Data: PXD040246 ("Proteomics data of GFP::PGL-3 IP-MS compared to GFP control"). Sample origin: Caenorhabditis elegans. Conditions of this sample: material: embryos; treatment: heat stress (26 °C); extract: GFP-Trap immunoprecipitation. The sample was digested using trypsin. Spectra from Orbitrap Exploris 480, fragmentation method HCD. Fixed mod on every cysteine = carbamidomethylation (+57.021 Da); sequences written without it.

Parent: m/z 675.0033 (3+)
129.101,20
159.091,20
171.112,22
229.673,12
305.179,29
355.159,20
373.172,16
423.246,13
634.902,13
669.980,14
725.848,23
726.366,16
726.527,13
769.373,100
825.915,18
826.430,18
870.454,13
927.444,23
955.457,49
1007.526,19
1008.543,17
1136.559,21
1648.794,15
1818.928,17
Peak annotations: 769.373 y15 2+ | 955.457 y19 2+ | 305.179 y3 | 725.848 y14 2+ | 171.112 b2 | 1136.559 y11 | 355.159 b4-H2O | 159.091 imm. W | 129.101 y1-H2O | 1007.526 y10 | 825.915 y16 2+ | 373.172 b4
Proposed sequence: IGDSISGAWESTKDTAVSAK, good
Modified residues: none | Formula: C86H139N23O33 | Calculated mass: 2021.9906 Da | Error: -1.2 ppm | Share of listed intensity explained: 66% | Bonds covered: 8 of 19 | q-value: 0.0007 | Source protein: Plant Late Embryo Abundant (LEA) related (lea-1, H2FLL1) | Neutral mass: 2021.988 Da | Order taken from the database: D3-S4, G7-W9, S11-V17, S18-K20